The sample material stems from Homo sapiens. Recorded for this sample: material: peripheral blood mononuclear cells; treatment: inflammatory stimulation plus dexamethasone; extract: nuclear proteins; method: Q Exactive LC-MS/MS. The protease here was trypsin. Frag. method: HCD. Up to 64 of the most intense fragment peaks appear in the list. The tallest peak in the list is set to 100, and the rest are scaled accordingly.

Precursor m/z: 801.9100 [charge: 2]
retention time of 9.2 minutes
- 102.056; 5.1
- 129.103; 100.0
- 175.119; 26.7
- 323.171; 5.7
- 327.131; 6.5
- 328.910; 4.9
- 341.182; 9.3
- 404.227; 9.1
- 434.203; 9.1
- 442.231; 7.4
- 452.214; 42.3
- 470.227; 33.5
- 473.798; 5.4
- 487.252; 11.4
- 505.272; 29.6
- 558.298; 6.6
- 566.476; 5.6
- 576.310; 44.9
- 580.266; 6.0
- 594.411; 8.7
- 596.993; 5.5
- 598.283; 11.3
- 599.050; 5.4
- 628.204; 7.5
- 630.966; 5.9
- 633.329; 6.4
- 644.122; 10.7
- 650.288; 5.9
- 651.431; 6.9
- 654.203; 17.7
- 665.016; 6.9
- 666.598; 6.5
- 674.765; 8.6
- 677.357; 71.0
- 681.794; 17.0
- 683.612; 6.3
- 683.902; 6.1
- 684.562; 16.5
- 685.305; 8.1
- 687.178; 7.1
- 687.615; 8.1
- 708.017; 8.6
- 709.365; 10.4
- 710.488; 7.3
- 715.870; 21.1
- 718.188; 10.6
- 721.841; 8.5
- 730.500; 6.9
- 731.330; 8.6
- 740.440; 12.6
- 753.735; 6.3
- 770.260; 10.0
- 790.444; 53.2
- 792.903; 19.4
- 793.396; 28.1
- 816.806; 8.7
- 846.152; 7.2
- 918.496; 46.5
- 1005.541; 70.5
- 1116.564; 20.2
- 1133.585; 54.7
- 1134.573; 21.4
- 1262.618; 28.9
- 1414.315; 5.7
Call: (pyro)-QTKEQSQLTATQTR
Confidence: 99%
Lower-ranked matches: none close
PTMs: cyclisation to pyroglutamate on the N-terminus; Formula: C65H111N21O26; Mass error: +2.8 ppm; Backbone bonds with an ion: 10 of 13; Protein match: Pre-mRNA-processing-splicing factor 8 (PRPF8, Q6P2Q9); Residues: 2032-2045; Precursor neutral mass: 1601.805 Da; Order not fixed by the main ion series: Q1-K3, Q12-T13
Annotated peaks:
- 102.056; 5.1 <E immonium>
- 129.103; 100.0 <unknown>
- 175.119; 26.7 <y1>
- 323.171; 5.7 <b3-H2O>
- 327.131; 6.5 <unknown>
- 328.910; 4.9 <unknown>
- 341.182; 9.3 <b3>
- 404.227; 9.1 <y3>
- 434.203; 9.1 <unknown>
- 442.231; 7.4 <a4>
- 452.214; 42.3 <b4-H2O>
- 470.227; 33.5 <b4>
- 473.798; 5.4 <unknown>
- 487.252; 11.4 <internal-TKEQ>
- 505.272; 29.6 <y4>
- 558.298; 6.6 <y5-H2O>
- 566.476; 5.6 <unknown>
- 576.310; 44.9 <y5>
- 580.266; 6.0 <b5-H2O>
- 594.411; 8.7 <unknown>
- 596.993; 5.5 <unknown>
- 598.283; 11.3 <b5>
- 599.050; 5.4 <unknown>
- 628.204; 7.5 <unknown>
- 630.966; 5.9 <unknown>
- 633.329; 6.4 <unknown>
- 644.122; 10.7 <unknown>
- 650.288; 5.9 <unknown>
- 651.431; 6.9 <unknown>
- 654.203; 17.7 <unknown>
- 665.016; 6.9 <unknown>
- 666.598; 6.5 <unknown>
- 674.765; 8.6 <unknown>
- 677.357; 71.0 <y6>
- 681.794; 17.0 <unknown>
- 683.612; 6.3 <unknown>
- 683.902; 6.1 <unknown>
- 684.562; 16.5 <unknown>
- 685.305; 8.1 <b6>
- 687.178; 7.1 <unknown>
- 687.615; 8.1 <unknown>
- 708.017; 8.6 <unknown>
- 709.365; 10.4 <unknown>
- 710.488; 7.3 <unknown>
- 715.870; 21.1 <unknown>
- 718.188; 10.6 <unknown>
- 721.841; 8.5 <unknown>
- 730.500; 6.9 <unknown>
- 731.330; 8.6 <unknown>
- 740.440; 12.6 <unknown>
- 753.735; 6.3 <unknown>
- 770.260; 10.0 <unknown>
- 790.444; 53.2 <y7>
- 792.903; 19.4 <precursor-H2O++>
- 793.396; 28.1 <precursor-NH3++>
- 816.806; 8.7 <unknown>
- 846.152; 7.2 <unknown>
- 918.496; 46.5 <y8>
- 1005.541; 70.5 <y9>
- 1116.564; 20.2 <y10-NH3>
- 1133.585; 54.7 <y10>
- 1134.573; 21.4 <unknown>
- 1262.618; 28.9 <y11>
- 1414.315; 5.7 <unknown>